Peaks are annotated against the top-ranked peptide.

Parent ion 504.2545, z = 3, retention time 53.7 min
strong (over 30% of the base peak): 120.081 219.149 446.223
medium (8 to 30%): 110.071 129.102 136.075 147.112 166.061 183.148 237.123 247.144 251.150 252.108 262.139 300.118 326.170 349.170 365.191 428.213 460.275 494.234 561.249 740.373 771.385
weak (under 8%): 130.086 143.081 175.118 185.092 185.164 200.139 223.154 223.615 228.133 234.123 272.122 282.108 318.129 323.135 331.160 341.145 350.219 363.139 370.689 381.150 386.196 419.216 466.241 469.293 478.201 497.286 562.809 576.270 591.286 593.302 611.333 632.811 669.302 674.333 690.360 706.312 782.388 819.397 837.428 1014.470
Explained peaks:
147.112	y1 +K
262.139	y2 +D
349.170	y3 +S
446.223	y4 +P
223.615	y4++
561.249	y5 +D
674.333	y6 +I
771.385	y7 +P
386.196	y7++
1014.470	y9 +NE
576.270	y10++ +H
632.811	y11++ +I
247.144	b2 +FV
497.286	b4 +IH
611.333	b5 +N
740.373	b6 +E
370.689	b6++
837.428	b7 +P
419.216	b7++
129.102	y1-H2O
130.086	y1-NH3
331.160	y3-H2O
428.213	y4-H2O
272.122	y5-H2O++
219.149	a2
469.293	a4
185.092	internal PS
223.154	internal IH-CO
251.150	internal IH
252.108	internal HN
282.108	internal DPS-H2O
300.118	internal DPS
323.135	internal NEP-H2O
326.170	internal PID
341.145	internal NEP
350.219	internal VIH
363.139	internal HNE-H2O
365.191	internal IHN
381.150	internal HNE
478.201	internal HNEP
494.234	internal IHNE
110.071	Imm-H
120.081	Imm-F
Proposed peptide: FVIHNEPIDPSDK
Chance of being right: 99%
Formula: C68H103N17O22; Mass error: -3.1 ppm; Bonds covered: 11 of 12; Neutral mass: 1509.742 Da

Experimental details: Organism: Saccharomyces cerevisiae. Conditions of this sample: strain: S288c (ATCC 204508); material: tryptic digest of whole cells with spiked-in protein digests; spike-in mixture: sample 1. The enzyme used for digestion was trypsin. Fragment spectra were generated by HCD and measured on Q Exactive.